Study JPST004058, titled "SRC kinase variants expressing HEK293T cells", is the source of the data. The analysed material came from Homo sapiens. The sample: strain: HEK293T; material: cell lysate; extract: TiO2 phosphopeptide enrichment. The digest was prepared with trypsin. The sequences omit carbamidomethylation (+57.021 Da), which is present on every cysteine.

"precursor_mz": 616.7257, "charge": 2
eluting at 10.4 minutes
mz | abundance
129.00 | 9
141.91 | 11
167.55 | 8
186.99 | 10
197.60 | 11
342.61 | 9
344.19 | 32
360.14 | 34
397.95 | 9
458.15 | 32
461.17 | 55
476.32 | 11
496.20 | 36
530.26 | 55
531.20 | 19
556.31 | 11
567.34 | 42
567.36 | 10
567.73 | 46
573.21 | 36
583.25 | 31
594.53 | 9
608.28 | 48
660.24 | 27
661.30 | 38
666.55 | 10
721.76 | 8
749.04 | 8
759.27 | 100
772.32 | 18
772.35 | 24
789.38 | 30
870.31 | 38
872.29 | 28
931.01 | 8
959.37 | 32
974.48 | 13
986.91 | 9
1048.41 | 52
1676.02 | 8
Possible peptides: {"NCAQGEGS(ph)MAK": "90%"}
PTMs: phosphorylation on S8; Molecular formula: C43H74N15O21PS2; Calculated mass: 1231.4363 Da; Mass error: +0.5 ppm; Share of listed intensity explained: 30%; Backbone bonds with an ion: 3 of 10; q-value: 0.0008; Protein match: (E3-independent) E2 ubiquitin-conjugating enzyme (UBE2O, Q9C0C9); Residues: 374-384; Measured neutral mass: 1231.437 Da
Assigned peaks: 531.20 b5+, 567.73 precursor-H3PO4++, 573.21 y5+, 660.24 b6+, 661.30 y7-H3PO4+, 759.27 y7+, 870.31 y8-NH3+